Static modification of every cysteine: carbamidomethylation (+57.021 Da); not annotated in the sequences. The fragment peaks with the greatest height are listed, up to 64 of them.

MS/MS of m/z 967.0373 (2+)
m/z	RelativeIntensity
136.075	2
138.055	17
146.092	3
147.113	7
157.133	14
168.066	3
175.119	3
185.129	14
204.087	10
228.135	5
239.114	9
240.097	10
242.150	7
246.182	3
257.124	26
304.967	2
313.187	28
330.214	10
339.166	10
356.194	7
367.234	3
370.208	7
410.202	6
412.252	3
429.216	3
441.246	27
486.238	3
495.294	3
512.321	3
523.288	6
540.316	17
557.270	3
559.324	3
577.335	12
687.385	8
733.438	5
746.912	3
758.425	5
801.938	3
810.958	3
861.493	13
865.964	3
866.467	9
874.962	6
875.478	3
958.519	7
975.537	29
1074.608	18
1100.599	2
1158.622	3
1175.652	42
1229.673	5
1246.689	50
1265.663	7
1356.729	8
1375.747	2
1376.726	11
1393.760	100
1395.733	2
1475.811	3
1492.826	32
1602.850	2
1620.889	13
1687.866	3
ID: ALQQVFATVNGARPYAVK
Match confidence: 99%
Modified residues: none
Formula: C88H141N25O24
Mass error: +1.0 ppm
Bonds covered: 13 of 17
Protein match: Uncharacterized protein (DPMN_163179, A0A9D4ERL0)
Stretches of unproven order: A1-L2, G11-A12, P14-A16
What each peak is: 1393.760 = y13 | 1246.689 = y12 | 1175.652 = y11 | 1492.826 = y14 | 975.537 = y9 | 313.187 = b3 | 441.246 = b4 | 257.124 = internal QQ | 1074.608 = y10 | 540.316 = b5 | 157.133 = a2 | 185.129 = b2 | 1620.889 = y15 | 861.493 = y8 | 577.335 = y5 | 1376.726 = y13-NH3 | 866.467 = y16-NH3 2+ | 687.385 = b6 | 1356.729 = b13 | 356.194 = internal QQV | 242.150 = internal LQ | 370.208 = internal LQQ | 147.113 = y1 | 874.962 = y16 2+ | 523.288 = b5-NH3 | 758.425 = b7 | 733.438 = y6 | 1229.673 = y12-NH3 | 228.135 = internal QV | 865.964 = y16-H2O 2+ | 746.912 = y14 2+ | 810.958 = y15 2+ | 801.938 = y15-H2O 2+ | 1158.622 = y11-NH3 | 512.321 = a5 | 246.182 = y2 | 1475.811 = y14-NH3 | 136.075 = imm(Y) | 1375.747 = y13-H2O

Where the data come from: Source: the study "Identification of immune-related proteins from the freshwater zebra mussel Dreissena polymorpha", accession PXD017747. Biological source: Dreissena polymorpha. The proteins underwent trypsin digestion. Data were collected on Q Exactive HF.